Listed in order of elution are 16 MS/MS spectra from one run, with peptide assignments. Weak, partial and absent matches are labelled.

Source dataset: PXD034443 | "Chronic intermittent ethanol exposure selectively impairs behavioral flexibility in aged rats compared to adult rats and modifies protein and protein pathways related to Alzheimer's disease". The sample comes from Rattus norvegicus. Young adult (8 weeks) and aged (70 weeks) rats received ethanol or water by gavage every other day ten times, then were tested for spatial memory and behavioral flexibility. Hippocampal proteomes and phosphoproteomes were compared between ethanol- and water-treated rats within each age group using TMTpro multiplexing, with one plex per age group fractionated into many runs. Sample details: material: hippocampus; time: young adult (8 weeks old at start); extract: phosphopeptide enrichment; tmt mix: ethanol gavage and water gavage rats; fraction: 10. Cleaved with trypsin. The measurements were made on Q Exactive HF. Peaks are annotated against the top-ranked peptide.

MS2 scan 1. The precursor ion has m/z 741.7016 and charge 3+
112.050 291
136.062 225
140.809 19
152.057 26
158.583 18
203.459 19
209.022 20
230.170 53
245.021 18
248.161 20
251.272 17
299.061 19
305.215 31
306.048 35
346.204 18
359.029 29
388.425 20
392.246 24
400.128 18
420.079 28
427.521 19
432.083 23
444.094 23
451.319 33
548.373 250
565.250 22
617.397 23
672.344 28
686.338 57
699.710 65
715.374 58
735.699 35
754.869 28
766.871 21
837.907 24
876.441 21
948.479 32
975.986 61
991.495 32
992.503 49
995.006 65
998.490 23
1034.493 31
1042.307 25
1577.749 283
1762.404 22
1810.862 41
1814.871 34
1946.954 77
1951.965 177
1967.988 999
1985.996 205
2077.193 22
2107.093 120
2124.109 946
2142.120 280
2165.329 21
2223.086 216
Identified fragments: 305.22 is tag ion, 392.25 is b1, 451.32 is y1, 548.37 is y2, 617.40 is y3-H3PO4, 686.34 is b10 2+, 715.37 is b4, 735.70 is parent-H2O 3+, 754.87 is b11 2+, 837.91 is b13-H3PO4 2+, 991.50 is y5-NH3, 1577.75 is b12-H3PO4, 2223.09 is parent
Peptide: (+304.21)-SGHESGQNNRHS(+79.97)PK(+304.21)
Estimated confidence: probable
Alternatives: nothing close
Monoisotopic mass: 2222.0839 Da | Intensity explained: 20% | Residues the ladder does not order: G2-E4, S5-R10

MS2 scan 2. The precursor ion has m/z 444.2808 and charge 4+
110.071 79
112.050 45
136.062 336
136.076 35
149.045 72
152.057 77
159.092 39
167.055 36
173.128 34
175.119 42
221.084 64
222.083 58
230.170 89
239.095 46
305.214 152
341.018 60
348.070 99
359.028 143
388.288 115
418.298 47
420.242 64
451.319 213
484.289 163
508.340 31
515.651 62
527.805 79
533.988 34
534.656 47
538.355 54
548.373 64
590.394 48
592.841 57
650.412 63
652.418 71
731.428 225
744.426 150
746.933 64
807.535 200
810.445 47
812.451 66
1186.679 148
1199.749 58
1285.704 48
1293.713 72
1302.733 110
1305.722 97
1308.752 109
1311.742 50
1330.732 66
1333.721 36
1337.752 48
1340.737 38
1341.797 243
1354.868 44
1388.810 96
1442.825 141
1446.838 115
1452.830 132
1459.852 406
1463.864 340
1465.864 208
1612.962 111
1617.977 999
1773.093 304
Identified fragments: 305.21 is tag ion, 420.24 is b1, 451.32 is y1, 484.29 is b3 2+, 527.81 is b4 2+, 590.39 is y2-NH3, 807.54 is y4, 1354.87 is y6
Peptide: (+304.21)-DK(+304.21)DSIRK(+304.21)
Estimated confidence: probable
Alternatives: nothing close
Monoisotopic mass: 1773.0930 Da | Intensity explained: 13% | Residues the ladder does not order: K2-D3, I5-R6

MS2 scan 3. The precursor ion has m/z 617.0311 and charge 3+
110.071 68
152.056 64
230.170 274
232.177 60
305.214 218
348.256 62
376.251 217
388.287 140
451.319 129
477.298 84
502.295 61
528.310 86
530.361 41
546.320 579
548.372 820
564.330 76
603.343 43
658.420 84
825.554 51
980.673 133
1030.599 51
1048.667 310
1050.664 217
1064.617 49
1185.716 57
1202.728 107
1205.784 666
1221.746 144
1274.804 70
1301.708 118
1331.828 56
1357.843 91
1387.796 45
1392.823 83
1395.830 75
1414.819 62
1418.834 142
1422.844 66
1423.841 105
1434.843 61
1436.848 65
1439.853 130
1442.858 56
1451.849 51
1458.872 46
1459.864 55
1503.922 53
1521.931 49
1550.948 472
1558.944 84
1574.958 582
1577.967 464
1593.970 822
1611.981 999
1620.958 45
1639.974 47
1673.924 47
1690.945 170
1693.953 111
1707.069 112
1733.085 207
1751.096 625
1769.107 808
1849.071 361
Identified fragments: 305.21 is tag ion, 348.26 is a1, 376.25 is b1, 451.32 is y1, 477.30 is b2, 530.36 is y2-H2O, 546.32 is b3-H3PO4, 548.37 is y2, 658.42 is PQK(+304.21) internal, 980.67 is y3, 1205.78 is y5, 1274.80 is y6-H3PO4, 1301.71 is b6, 1849.07 is parent
Peptide: (+304.21)-ATS(+79.97)PQK(+304.21)PK(+304.21)
Estimated confidence: confident
Alternatives: nothing close
Monoisotopic mass: 1848.0692 Da | Intensity explained: 29% | Residues the ladder does not order: P4-Q5

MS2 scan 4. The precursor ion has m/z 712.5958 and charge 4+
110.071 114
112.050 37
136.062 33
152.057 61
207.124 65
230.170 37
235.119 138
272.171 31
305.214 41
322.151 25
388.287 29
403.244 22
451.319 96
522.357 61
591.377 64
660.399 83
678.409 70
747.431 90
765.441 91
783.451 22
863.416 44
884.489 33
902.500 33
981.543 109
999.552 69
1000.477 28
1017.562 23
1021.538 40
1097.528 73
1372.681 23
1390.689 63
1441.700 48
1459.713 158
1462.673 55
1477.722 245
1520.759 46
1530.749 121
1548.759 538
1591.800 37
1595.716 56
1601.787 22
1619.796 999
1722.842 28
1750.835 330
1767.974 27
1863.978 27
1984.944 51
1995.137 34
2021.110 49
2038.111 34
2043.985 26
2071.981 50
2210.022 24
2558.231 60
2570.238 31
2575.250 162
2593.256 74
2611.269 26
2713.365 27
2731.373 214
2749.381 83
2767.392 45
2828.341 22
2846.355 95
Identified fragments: 110.07 is imm(H), 207.12 is PH-CO internal, 235.12 is PH internal, 305.21 is tag ion, 322.15 is PHS internal, 451.32 is y1, 522.36 is y2, 591.38 is y3-H3PO4, 678.41 is y4-H3PO4, 765.44 is y5-H3PO4, 863.42 is y5, 902.50 is y6-H3PO4, 999.55 is y7-H3PO4, 1000.48 is y6, 1097.53 is y7, 1372.68 is b10-H2O, 1390.69 is b10, 1459.71 is b11-H2O, 1477.72 is b11, 1520.76 is a12, 1530.75 is b12-H2O, 1548.76 is b12, 1591.80 is a13, 1601.79 is b13-H2O, 1619.80 is b13, 1722.84 is a14, 1750.84 is b14, 1984.94 is b16, 2043.99 is a17, 2071.98 is b17
Peptide: (+304.21)-YRPGYSSSSTSAAMPHSSS(+79.97)AK(+304.21)
Estimated confidence: likely
Alternatives: (+304.21)-YRPGYSSSSTSAAMPHSS(+79.97)SAK(+304.21), unlikely
Positional isomers that this scan does not fully resolve.

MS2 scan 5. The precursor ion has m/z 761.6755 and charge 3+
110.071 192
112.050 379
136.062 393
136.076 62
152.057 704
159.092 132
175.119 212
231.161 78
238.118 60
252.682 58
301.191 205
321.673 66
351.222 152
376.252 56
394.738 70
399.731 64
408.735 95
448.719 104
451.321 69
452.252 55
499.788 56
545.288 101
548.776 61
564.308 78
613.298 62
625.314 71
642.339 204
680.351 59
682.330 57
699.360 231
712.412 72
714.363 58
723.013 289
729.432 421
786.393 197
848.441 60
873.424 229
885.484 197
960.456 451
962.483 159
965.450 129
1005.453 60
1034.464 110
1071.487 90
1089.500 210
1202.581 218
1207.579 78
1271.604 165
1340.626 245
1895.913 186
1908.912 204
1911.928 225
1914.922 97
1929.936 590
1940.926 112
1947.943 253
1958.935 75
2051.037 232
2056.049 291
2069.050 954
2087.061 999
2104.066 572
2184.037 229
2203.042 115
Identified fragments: 175.12 is y1, 231.16 is b1 2+, 301.19 is b3-H3PO4 2+, 321.67 is y5 2+, 408.74 is b5-H3PO4 2+, 448.72 is b5-H2O 2+, 545.29 is y4, 548.78 is b7-H3PO4 2+, 613.30 is b8-H3PO4 2+, 625.31 is y5-NH3, 642.34 is y5, 682.33 is b3-NH3, 729.43 is b4-H3PO4, 786.39 is y7, 873.42 is y8, 960.46 is y9, 1071.49 is y10-H2O, 1089.50 is y10, 1202.58 is y11, 1271.60 is y12-H3PO4
Peptide: (+304.21)-RAS(+79.97)QSS(+79.97)LESSSGPPC(+57.02)IR
Estimated confidence: probable
Alternatives: (+304.21)-RAS(+79.97)QS(+79.97)SLESSSGPPC(+57.02)IR, unlikely
Positional isomers that this scan does not fully resolve.
Monoisotopic mass: 2282.0088 Da | Intensity explained: 26% | Residues the ladder does not order: A2-S6, S11-G12, P14-I16

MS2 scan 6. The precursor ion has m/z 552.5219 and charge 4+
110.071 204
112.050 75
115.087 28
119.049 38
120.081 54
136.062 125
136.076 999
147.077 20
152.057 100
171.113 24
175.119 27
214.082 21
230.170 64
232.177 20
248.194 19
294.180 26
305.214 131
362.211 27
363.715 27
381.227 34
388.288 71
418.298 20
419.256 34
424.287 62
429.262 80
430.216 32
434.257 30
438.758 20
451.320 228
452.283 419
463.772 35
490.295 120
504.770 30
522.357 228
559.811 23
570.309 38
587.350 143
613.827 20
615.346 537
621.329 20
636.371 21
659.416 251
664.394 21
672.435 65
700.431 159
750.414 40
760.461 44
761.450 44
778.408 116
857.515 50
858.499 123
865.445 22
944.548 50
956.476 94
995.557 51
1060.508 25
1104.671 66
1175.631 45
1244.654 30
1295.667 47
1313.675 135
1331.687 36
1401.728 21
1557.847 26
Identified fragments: 110.07 is imm(H), 120.08 is imm(F), 136.08 is imm(Y), 305.21 is tag ion, 424.29 is a1, 429.26 is y5 2+, 451.32 is y1, 452.28 is b1, 463.77 is y6-H2O 2+, 522.36 is y2, 559.81 is y8 2+, 587.35 is a2, 615.35 is b2, 659.42 is y3, 750.41 is a3, 760.46 is y4, 778.41 is b3, 857.52 is y5, 865.45 is b4, 944.55 is y6, 1175.63 is y9, 1244.65 is y10-H3PO4, 1331.69 is y11-H3PO4
Peptide: (+304.21)-FYYSS(+79.97)GSSSPTHAK(+304.21)
Estimated confidence: likely
Alternatives: (+304.21)-FYYSSGSSS(+79.97)PTHAK(+304.21), unlikely; (+304.21)-FYYS(+79.97)SGSSSPTHAK(+304.21), unlikely
Positional isomers that this scan does not fully resolve.

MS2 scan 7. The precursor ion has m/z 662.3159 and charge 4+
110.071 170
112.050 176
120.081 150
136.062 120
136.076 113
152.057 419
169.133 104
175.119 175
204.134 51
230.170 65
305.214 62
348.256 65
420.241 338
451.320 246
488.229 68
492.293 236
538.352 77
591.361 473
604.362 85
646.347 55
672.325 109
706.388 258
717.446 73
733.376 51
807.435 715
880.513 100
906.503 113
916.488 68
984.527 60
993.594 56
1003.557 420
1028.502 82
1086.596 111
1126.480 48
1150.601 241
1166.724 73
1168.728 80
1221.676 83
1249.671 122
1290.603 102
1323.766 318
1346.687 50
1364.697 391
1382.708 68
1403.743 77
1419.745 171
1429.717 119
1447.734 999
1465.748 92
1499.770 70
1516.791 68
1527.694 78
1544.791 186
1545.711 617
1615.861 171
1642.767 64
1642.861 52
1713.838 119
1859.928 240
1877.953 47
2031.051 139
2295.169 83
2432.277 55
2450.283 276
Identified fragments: 110.07 is imm(H), 120.08 is imm(F), 175.12 is y1, 305.21 is tag ion, 420.24 is b1, 488.23 is b9 3+, 492.29 is y4, 591.36 is y5, 672.33 is b3, 706.39 is y6, 807.44 is y7, 906.50 is y8, 984.53 is b5, 1003.56 is y9, 1086.60 is y10-H3PO4, 1150.60 is b7-H3PO4, 1249.67 is b8-H3PO4, 1364.70 is b9-H3PO4, 1545.71 is b10-H3PO4, 1642.77 is b11-H3PO4
Peptide: (+304.21)-DHDRRPS(+79.97)VDT(+79.97)PVTDVGFLR
Estimated confidence: confident
Alternatives: nothing close
Monoisotopic mass: 2645.2325 Da | Intensity explained: 45% | Residues the ladder does not order: H2-D3, P6-D9, G16-L18

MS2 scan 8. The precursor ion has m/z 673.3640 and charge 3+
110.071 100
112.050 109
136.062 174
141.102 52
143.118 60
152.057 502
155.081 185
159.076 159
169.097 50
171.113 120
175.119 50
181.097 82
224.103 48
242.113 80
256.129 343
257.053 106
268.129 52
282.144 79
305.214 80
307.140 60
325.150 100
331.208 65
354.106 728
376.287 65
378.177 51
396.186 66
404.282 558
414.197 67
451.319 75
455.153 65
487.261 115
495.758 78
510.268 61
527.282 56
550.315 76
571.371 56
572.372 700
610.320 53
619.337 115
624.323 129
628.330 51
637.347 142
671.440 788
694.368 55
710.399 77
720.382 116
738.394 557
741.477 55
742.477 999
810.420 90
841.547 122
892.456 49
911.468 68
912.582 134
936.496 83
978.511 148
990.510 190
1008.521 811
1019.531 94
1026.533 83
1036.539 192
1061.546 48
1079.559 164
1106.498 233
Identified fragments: 110.07 is imm(H), 141.10 is PA-CO internal, 143.12 is AV-CO internal, 169.10 is PA internal, 171.11 is AV internal, 175.12 is y1, 305.21 is tag ion, 331.21 is y3, 354.11 is S(+79.97)SV internal, 376.29 is a1, 404.28 is b1, 487.26 is y5-H3PO4, 572.37 is b3, 624.32 is y6-H3PO4, 671.44 is b4, 742.48 is b5, 810.42 is y8-H3PO4, 841.55 is b6, 911.47 is y9-H3PO4, 912.58 is b7, 1008.52 is y10-H3PO4, 1079.56 is y11-H3PO4, 1106.50 is y10
Peptide: (+304.21)-VPAVAVAPTSVHS(+79.97)SVGR
Estimated confidence: possible
Alternatives: (+304.21)-VPAVAVAPTSVHSS(+79.97)VGR, possible
Positional isomers that this scan does not fully resolve.

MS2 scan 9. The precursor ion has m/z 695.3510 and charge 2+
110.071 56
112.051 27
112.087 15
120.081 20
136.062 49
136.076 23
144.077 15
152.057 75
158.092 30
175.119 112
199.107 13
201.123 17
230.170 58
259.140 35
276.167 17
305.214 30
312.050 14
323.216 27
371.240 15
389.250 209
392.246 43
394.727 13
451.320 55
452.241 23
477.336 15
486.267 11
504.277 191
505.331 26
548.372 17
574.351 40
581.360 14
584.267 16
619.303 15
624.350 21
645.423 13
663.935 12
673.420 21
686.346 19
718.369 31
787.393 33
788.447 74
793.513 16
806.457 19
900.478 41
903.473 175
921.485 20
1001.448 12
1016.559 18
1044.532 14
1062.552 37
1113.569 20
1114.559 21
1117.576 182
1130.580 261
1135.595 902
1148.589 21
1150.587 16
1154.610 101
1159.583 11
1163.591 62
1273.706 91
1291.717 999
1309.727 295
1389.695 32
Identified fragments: 112.09 is imm(R-NH3), 158.09 is y1-NH3, 175.12 is y1, 259.14 is y2-NH3, 276.17 is y2, 305.21 is tag ion, 371.24 is y3-H2O, 389.25 is y3, 392.25 is b1, 477.34 is a2, 486.27 is y4-H2O, 504.28 is y4, 505.33 is b2, 574.35 is b3-H3PO4, 619.30 is y5, 673.42 is b4-H3PO4, 686.35 is parent-H2O 2+, 718.37 is y6, 787.39 is y7-H3PO4, 788.45 is b5-H3PO4, 900.48 is y8-H3PO4, 903.47 is b6-H3PO4, 1001.45 is b6, 1016.56 is b7-H3PO4, 1389.70 is parent
Peptide: (+304.21)-SIS(+79.97)VDDLTR
Estimated confidence: confident
Alternatives: nothing close
Monoisotopic mass: 1388.6873 Da | Intensity explained: 26% | Residues the ladder does not order: none

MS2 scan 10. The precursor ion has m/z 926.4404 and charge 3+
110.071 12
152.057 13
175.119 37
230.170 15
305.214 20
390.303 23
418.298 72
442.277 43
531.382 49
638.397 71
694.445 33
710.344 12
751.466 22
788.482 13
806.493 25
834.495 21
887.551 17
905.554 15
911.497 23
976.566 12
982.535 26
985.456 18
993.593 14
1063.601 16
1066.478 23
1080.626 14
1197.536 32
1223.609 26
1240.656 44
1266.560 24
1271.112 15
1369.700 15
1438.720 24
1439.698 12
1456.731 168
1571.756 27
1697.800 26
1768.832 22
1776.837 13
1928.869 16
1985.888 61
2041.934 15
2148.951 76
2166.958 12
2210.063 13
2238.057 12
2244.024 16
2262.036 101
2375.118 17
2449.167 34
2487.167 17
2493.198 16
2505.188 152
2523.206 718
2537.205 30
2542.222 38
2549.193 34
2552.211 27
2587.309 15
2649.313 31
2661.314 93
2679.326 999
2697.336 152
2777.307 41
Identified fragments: 175.12 is y1, 305.21 is tag ion, 390.30 is a1, 418.30 is b1, 442.28 is y4, 531.38 is b2, 638.40 is y6, 694.45 is b3, 751.47 is b4, 834.50 is y8-NH3, 911.50 is b5, 976.57 is y10-NH3, 982.54 is b6, 993.59 is y10, 1063.60 is y11-NH3, 1080.63 is y11, 1223.61 is b9-H3PO4, 1240.66 is y12, 1369.70 is y13, 1438.72 is y14-H2O, 1456.73 is y14, 1571.76 is y15, 1697.80 is y17-H3PO4, 1768.83 is y18-H3PO4, 1928.87 is y19-H3PO4, 1985.89 is y20-H3PO4, 2041.93 is b17-H3PO4, 2148.95 is y21-H3PO4, 2238.06 is b19-H3PO4, 2262.04 is y22-H3PO4, 2777.31 is parent
Peptide: (+304.21)-LLYGC(+57.02)AGS(+79.97)DSEC(+57.02)SAAGRPVPLGR
Estimated confidence: confident
Alternatives: nothing close
Monoisotopic mass: 2776.2998 Da | Intensity explained: 31% | Residues the ladder does not order: G7-S8, A14-R17, P18-V19, P20-G22

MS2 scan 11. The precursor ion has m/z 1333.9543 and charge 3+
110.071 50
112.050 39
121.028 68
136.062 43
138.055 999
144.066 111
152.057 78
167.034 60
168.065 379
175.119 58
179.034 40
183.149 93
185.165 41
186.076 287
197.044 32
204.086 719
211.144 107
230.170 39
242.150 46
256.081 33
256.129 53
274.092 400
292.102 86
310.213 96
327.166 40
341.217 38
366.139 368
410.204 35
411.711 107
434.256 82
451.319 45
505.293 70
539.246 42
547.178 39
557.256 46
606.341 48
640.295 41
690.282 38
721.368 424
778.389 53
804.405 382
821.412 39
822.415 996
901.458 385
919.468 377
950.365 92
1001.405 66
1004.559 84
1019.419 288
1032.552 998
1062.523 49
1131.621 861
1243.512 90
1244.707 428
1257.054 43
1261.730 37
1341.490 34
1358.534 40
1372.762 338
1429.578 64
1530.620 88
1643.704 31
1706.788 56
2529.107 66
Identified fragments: 110.07 is imm(H), 183.15 is PI-CO internal, 211.14 is PI internal, 242.15 is IQ internal, 256.13 is PAS internal, 310.21 is PIV internal, 327.17 is PASA internal, 341.22 is VIQ internal, 434.26 is b1, 505.29 is b2, 557.26 is PASATE internal, 606.34 is b3, 690.28 is y6, 721.37 is b4, 804.41 is b5-H2O, 822.42 is b5, 901.46 is b6-H2O, 919.47 is b6, 1004.56 is a7, 1019.42 is y9-H3PO4, 1032.55 is b7, 1131.62 is b8, 1243.51 is y11-H3PO4, 1244.71 is b9, 1341.49 is y11, 1358.53 is y12-H3PO4, 1372.76 is b10, 1429.58 is y13-H3PO4, 1530.62 is y14-H3PO4, 1643.70 is y15-H3PO4
Peptide: (+304.21)-EATDTPIVIQPASATETTQLTADSHPS(+79.97)YHTDGFN
Estimated confidence: probable
Alternatives: nothing close
Monoisotopic mass: 3998.8384 Da | Intensity explained: 59% | Residues the ladder does not order: P11-D23, S24-Y28, H29-N34

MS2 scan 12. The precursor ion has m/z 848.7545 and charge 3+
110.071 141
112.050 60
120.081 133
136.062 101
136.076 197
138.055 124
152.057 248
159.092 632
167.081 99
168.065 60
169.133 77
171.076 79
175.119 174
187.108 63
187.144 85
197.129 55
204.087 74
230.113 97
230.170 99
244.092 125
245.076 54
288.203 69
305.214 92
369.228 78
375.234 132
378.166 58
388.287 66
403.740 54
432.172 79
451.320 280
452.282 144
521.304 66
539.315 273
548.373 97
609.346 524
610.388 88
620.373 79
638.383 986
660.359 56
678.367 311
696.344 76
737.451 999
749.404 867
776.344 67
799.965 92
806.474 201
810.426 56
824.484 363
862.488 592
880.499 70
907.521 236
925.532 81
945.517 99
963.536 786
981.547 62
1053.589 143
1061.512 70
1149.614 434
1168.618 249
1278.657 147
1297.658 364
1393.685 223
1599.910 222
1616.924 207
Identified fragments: 110.07 is imm(H), 120.08 is imm(F), 159.09 is imm(W), 175.12 is y1, 187.11 is SV internal, 230.11 is TQ internal, 244.09 is QD internal, 245.08 is DE internal, 288.20 is y2, 305.21 is tag ion, 375.23 is y3, 432.17 is STQD internal, 452.28 is b1, 521.30 is b2-H2O, 539.32 is b2, 609.35 is y5, 610.39 is a3, 620.37 is b3-H2O, 638.38 is b3, 678.37 is y6-H3PO4, 737.45 is b4, 749.40 is y7-H3PO4, 776.34 is y6, 806.47 is b5-H2O, 824.48 is b5, 862.49 is y8-H3PO4, 907.52 is b6-H2O, 925.53 is b6, 963.54 is y9-H3PO4, 1053.59 is b7, 1061.51 is y9, 1149.61 is y10-H3PO4, 1168.62 is b8, 1278.66 is y11-H3PO4, 1297.66 is b9, 1393.69 is y12-H3PO4
Peptide: (+304.21)-FSVVSTQDEWTLAS(+79.97)PHSLR
Estimated confidence: confident
Alternatives: nothing close
Monoisotopic mass: 2543.2382 Da | Intensity explained: 77% | Residues the ladder does not order: T11-A13, P15-H16

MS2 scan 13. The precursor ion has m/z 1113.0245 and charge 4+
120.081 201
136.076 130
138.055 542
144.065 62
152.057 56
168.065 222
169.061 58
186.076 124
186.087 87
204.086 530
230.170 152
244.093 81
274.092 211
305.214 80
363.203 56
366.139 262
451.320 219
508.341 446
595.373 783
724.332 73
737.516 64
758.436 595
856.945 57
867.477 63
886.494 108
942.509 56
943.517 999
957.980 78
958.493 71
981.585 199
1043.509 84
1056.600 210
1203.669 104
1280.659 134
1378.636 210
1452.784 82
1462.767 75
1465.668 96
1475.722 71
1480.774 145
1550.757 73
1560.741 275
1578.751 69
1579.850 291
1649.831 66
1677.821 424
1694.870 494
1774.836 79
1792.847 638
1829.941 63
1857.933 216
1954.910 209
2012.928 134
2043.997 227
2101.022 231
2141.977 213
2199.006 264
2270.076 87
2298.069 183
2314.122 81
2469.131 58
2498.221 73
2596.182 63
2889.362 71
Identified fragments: 120.08 is imm(F), 136.08 is imm(Y), 186.09 is GQ internal, 244.09 is NE internal, 305.21 is tag ion, 451.32 is y1, 508.34 is y2, 595.37 is y3, 724.33 is b7-H2O 2+, 737.52 is b1, 758.44 is y4, 886.49 is y5, 943.52 is y6, 957.98 is b12-H3PO4 2+, 981.59 is b3, 1056.60 is y7, 1203.67 is y8, 1280.66 is b6-H3PO4, 1378.64 is b6, 1465.67 is b7, 1480.77 is b8-H3PO4, 1550.76 is a8, 1560.74 is b8-H2O, 1578.75 is b8, 1579.85 is b9-H3PO4, 1649.83 is a9, 1677.82 is b9, 1694.87 is b10-H3PO4, 1774.84 is b10-H2O, 1792.85 is b10, 1857.93 is b11-H3PO4, 2012.93 is b12, 2044.00 is b13-H3PO4, 2101.02 is b14-H3PO4, 2141.98 is b13, 2199.01 is b14, 2270.08 is a15, 2298.07 is b15, 2314.12 is b16-H3PO4, 2469.13 is b17, 2889.36 is b21-H3PO4
Peptide: (+304.21)-K(+304.21)EDS(+79.97)DDSLVDYGEGVNGQFNEDGSFIGQYSGK(+304.21)
Estimated confidence: confident
Alternatives: nothing close
Monoisotopic mass: 4448.0791 Da | Intensity explained: 74% | Residues the ladder does not order: E2-D3, S4-D6, Y11-G12, N16-G17, Q18-S24

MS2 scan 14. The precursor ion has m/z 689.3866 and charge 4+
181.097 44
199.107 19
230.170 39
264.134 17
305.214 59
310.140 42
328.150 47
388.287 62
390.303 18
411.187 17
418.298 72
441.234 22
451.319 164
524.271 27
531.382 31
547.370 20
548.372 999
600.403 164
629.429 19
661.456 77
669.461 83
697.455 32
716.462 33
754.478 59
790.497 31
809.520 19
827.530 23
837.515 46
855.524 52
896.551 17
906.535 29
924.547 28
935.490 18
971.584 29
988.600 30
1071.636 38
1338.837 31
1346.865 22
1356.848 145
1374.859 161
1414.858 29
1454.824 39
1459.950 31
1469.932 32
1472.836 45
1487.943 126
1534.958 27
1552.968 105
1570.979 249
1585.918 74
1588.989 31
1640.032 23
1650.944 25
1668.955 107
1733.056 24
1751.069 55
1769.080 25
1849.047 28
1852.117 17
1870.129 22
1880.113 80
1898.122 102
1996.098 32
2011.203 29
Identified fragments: 181.10 is PT-H2O internal, 199.11 is PT internal, 305.21 is tag ion, 310.14 is PTE-H2O internal, 328.15 is PTE internal, 390.30 is a1, 418.30 is b1, 441.23 is PTEL internal, 451.32 is y1, 531.38 is b2, 548.37 is y2, 600.40 is b3-H3PO4, 661.46 is y3, 697.46 is b4-H3PO4, 754.48 is b5-H3PO4, 790.50 is y4, 855.52 is b6-H3PO4, 935.49 is b6-H2O, 988.60 is y6, 1071.64 is y7-H3PO4, 1374.86 is b8-H3PO4, 1454.82 is b8-H2O, 1472.84 is b8, 1487.94 is b9-H3PO4, 1585.92 is b9, 1668.96 is b10-H3PO4, 1996.10 is b13-H3PO4
Peptide: (+304.21)-LLS(+79.97)PGTSK(+304.21)IT(+79.97)PTELPK(+304.21)
Estimated confidence: probable
Alternatives: nothing close
Monoisotopic mass: 2753.5203 Da | Intensity explained: 61% | Residues the ladder does not order: S3-K8, P11-T12

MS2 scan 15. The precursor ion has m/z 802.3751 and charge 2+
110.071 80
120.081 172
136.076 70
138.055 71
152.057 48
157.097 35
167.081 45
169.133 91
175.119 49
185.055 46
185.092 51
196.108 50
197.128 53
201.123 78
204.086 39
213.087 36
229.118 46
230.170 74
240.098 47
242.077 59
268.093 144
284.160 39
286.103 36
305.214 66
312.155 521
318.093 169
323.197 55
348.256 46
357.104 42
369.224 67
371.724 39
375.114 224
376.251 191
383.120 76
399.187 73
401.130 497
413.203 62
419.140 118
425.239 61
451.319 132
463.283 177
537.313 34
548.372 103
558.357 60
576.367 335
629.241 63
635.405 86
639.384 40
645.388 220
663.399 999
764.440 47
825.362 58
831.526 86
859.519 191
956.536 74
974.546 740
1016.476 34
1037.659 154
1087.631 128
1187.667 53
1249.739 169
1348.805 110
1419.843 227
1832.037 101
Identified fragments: 157.10 is SP-CO internal, 167.08 is SP-H2O internal, 169.13 is PV-CO internal, 185.09 is SP internal, 197.13 is PV internal, 201.12 is SL internal, 229.12 is DL internal, 284.16 is SPV internal, 305.21 is tag ion, 312.16 is PVD internal, 318.09 is y3-H3PO4, 348.26 is a1, 376.25 is b1, 399.19 is SPVD internal, 419.14 is y4-H3PO4, 425.24 is PVDL internal, 463.28 is b2, 548.37 is a3, 558.36 is b3-H2O, 576.37 is b3, 635.41 is a4, 645.39 is b4-H2O, 663.40 is b4, 831.53 is a6, 859.52 is b6, 956.54 is b7-H2O, 974.55 is b7, 1087.63 is b8
Peptide: (+304.21)-ASLSPVDLTS(+79.97)DD
Estimated confidence: likely
Alternatives: (+304.21)-ASLSPVDLT(+79.97)SDD, unlikely
Positional isomers that this scan does not fully resolve.

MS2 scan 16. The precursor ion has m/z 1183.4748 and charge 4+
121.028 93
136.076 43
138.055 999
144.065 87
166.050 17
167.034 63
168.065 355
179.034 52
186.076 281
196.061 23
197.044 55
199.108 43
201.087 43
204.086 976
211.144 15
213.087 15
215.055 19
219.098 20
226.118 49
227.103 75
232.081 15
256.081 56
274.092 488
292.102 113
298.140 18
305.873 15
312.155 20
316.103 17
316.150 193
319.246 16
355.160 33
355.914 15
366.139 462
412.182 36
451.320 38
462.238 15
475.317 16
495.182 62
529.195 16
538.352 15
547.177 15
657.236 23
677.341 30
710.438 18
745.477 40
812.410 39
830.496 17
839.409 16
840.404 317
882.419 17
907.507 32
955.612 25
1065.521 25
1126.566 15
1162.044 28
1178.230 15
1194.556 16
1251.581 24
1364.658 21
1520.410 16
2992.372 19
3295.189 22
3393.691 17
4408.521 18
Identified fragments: 136.08 is imm(Y), 201.09 is y2-H2O, 219.10 is y2, 298.14 is y3-H2O, 316.15 is y3, 677.34 is b4, 812.41 is a5, 840.40 is b5, 1065.52 is b7, 1194.56 is b8, 1251.58 is b9, 1364.66 is b10
Peptide: (+304.21)-GEEGYPQEGILEDMPVDPSS(+79.97)EAYEMPS(+79.97)EEGYQDYEPEA
Estimated confidence: unlikely
Alternatives: (+304.21)-GEEGYPQEGILEDMPVDPS(+79.97)SEAYEMPS(+79.97)EEGYQDYEPEA, unlikely; (+304.21)-GEEGYPQEGILEDMPVDPS(+79.97)S(+79.97)EAYEMPSEEGYQDYEPEA, unlikely
Positional isomers that this scan does not fully resolve.